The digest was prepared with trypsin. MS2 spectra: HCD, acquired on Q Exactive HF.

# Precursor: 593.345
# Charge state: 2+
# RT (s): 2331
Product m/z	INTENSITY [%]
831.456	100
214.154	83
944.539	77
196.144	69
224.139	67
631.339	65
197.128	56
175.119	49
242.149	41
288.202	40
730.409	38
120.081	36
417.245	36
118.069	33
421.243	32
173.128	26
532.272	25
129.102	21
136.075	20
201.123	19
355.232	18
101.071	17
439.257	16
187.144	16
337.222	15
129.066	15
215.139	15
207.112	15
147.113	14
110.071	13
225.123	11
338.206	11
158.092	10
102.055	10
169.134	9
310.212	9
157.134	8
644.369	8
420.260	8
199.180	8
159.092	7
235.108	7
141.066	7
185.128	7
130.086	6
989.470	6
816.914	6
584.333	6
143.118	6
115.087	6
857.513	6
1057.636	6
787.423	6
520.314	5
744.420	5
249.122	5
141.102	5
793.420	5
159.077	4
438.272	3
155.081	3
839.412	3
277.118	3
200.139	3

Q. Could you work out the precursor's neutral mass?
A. 1184.675 Da, found by subtracting 1.00728 from the m/z and multiplying the difference by 2.

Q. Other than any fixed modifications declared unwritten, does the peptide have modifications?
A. No.

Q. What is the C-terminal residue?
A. Residue: arginine (R).

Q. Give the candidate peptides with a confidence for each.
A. QLITVVDELR
Posterior probability: 99%

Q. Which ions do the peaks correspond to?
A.
* 101.071 = a1
* 102.055 = imm E
* 158.092 = y1-NH3
* 173.128 = int TV-CO
* 175.119 = y1
* 187.144 = int IT-CO
* 197.128 = int IT-H2O
* 201.123 = int TV
* 214.154 = a2
* 215.139 = int IT
* 224.139 = b2-H2O
* 225.123 = b2-NH3
* 242.149 = b2
* 288.202 = y2
* 337.222 = b3-H2O
* 338.206 = b3-NH3
* 355.232 = b3
* 417.245 = y3
* 438.272 = b4-H2O
* 439.257 = b4-NH3
* 520.314 = y9-H2O^2+
* 532.272 = y4
* 631.339 = y5
* 730.409 = y6
* 831.456 = y7
* 944.539 = y8

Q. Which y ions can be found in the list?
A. y1, y2, y3, y4, y5, y6, y7 and y8.

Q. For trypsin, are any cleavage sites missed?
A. Missed cleavages: none.